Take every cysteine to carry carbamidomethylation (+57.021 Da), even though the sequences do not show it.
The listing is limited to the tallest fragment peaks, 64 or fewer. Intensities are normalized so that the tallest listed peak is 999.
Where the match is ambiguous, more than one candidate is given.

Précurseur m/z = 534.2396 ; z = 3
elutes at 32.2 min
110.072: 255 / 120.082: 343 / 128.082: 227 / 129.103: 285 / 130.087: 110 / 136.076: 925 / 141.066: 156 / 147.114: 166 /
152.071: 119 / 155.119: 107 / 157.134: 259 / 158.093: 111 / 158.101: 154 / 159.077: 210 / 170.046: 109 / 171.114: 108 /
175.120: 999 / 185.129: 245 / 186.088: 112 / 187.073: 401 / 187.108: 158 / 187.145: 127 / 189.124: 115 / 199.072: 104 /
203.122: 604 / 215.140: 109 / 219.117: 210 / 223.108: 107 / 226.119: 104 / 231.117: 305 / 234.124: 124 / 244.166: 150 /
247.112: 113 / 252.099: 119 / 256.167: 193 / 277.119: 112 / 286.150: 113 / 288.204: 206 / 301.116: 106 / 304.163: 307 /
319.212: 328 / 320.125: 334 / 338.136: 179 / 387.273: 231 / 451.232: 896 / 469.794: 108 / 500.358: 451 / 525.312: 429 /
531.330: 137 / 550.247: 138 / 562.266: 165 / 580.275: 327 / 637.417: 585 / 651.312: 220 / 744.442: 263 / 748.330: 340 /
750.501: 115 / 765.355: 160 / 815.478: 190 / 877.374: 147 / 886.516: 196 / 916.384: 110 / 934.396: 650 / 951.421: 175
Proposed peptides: unidentified

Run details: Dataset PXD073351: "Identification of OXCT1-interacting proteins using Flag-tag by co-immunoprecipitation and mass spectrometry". Taxon: Homo sapiens. The sample: strain: Huh7; material: cells; extract: Flag immunoprecipitate, in-gel trypsin digest. Enzymatic digestion was performed using trypsin. Instrument and fragmentation method: Q Exactive HF-X, HCD.